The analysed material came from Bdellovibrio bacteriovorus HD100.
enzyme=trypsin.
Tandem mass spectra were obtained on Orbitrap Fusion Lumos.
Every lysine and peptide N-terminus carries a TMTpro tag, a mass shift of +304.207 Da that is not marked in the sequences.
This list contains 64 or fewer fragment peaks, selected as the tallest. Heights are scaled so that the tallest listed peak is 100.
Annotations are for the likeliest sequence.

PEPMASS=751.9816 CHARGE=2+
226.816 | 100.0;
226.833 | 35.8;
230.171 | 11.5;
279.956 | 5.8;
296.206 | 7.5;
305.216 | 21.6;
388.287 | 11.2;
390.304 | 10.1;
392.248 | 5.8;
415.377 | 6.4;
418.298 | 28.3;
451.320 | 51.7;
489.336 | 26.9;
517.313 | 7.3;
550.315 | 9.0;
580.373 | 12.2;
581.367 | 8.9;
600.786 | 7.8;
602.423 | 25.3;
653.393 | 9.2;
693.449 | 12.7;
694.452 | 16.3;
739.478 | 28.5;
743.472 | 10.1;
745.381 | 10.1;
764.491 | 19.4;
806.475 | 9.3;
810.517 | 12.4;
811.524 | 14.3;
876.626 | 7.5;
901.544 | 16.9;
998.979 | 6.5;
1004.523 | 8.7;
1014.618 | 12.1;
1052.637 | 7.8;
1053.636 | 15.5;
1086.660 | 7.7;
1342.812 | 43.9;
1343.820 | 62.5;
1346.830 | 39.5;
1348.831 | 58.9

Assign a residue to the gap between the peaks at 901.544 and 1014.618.
A gap of 113.074 fits leucine or isoleucine (L/I), residue mass 113.084.

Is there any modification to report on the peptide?
No reportable modification.

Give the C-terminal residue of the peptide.
K = lysine.

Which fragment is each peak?
451.320 → y_1+
693.449 → y_3+
764.491 → y_4+
901.544 → y_5+
1014.618 → y_6+
418.298 → b_1+
489.336 → b_2+
602.423 → b_3+
739.478 → b_4+
810.517 → b_5+
1052.637 → b_7+
390.304 → a_1+
743.472 → prec-NH3++
305.216 → cleaved tag

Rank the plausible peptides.
LALHALEK
Match confidence: very strong

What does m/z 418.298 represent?
m/z 418.298 = b_1+; the first residue (L), charge 1+.

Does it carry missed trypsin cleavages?
There are none.

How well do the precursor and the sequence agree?
Calculation gives m/z 751.9811, hence an error of +0.6 ppm.